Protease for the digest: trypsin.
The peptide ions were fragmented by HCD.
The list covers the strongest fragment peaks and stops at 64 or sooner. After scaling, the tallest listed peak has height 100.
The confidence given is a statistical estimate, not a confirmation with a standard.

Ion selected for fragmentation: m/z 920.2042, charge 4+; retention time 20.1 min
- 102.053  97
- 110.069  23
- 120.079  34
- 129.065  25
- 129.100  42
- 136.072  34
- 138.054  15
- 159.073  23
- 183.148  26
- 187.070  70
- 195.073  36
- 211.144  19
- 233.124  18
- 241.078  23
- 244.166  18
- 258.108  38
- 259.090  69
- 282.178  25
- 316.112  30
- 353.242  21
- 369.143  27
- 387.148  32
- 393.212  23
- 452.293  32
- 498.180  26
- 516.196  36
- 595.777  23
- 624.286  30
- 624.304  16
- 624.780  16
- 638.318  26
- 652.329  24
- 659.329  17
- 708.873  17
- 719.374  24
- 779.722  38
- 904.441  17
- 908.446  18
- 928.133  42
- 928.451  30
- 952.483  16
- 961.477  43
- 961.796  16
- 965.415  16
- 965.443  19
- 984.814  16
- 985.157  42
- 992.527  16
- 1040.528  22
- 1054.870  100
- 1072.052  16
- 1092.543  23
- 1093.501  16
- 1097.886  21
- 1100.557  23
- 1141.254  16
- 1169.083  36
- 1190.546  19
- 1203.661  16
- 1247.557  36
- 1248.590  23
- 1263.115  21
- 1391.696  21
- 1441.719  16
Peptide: AGEEEPLAVAWSTHGPADLVLTSVGPQHAGTYSC[Carbamidomethyl]R[Methyl]
Certainty: 35%
Alternatives: something else [65%]
Matched peaks:
110.07: imm(H)
129.07: b2
258.11: b3
369.14: b4-H2O
387.15: b4
452.29: int(PLAVA)
498.18: b5-H2O
516.20: b5
595.78: y10++
624.29: y11++
779.72: y22+++
904.44: y25+++
928.13: y26+++
965.42: y8
984.81: y28+++
985.16: y28+++ 13C
1054.87: y30+++
1072.05: y20++
1093.50: y9
1097.89: y31+++
1100.56: y21++
1169.08: y22++
1190.55: y10
1247.56: y11
1263.12: y24++
1391.70: y26++